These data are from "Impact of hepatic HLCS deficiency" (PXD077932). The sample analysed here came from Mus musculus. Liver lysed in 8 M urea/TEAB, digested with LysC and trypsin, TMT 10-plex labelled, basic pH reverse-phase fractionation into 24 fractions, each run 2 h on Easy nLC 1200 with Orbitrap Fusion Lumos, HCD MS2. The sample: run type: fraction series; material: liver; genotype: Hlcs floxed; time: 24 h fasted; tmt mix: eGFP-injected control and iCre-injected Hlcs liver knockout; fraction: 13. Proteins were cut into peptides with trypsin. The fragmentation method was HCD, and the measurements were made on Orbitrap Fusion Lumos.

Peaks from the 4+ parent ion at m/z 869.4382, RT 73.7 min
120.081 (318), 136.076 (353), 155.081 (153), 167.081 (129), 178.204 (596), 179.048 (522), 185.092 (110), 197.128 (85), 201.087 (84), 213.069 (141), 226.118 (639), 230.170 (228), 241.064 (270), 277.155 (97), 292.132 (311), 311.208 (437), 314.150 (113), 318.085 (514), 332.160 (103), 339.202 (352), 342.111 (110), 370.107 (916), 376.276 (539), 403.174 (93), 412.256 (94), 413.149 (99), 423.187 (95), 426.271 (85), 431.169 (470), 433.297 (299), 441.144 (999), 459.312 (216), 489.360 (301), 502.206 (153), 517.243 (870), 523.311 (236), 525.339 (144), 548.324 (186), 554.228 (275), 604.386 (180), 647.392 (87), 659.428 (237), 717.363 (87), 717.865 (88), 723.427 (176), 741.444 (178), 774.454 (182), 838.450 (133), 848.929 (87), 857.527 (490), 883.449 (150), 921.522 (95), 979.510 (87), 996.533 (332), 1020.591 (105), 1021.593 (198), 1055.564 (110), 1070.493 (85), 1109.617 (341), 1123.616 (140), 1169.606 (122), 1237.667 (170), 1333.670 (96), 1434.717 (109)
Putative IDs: {"QIDTLAAEYPSVTNYLYVTYNGQEHDIK[TMT6plex]": "90%"}
Mods: a TMT 6/10/11-plex tag on K28
Elemental formula: C154[13C]4H237N36[15N]O51
Calculated mass: 3473.7194 Da
Precursor error: +1.2 ppm
Intensity explained: 15%
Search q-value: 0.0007
Protein: Carbamoyl-phosphate synthase [ammonia], mitochondrial (Cps1, Q8C196)
Order taken from the database: Q1-V18, T19-Y20, G22-E24
Assigned peaks: {"136.08": "imm(Y)", "230.17": "intact tag", "376.28": "y1", "489.36": "y2", "604.39": "y3", "717.36": "y10++", "717.87": "y10++ M+1", "723.43": "y4-H2O", "741.44": "y4", "1055.56": "y7", "1169.61": "y8"}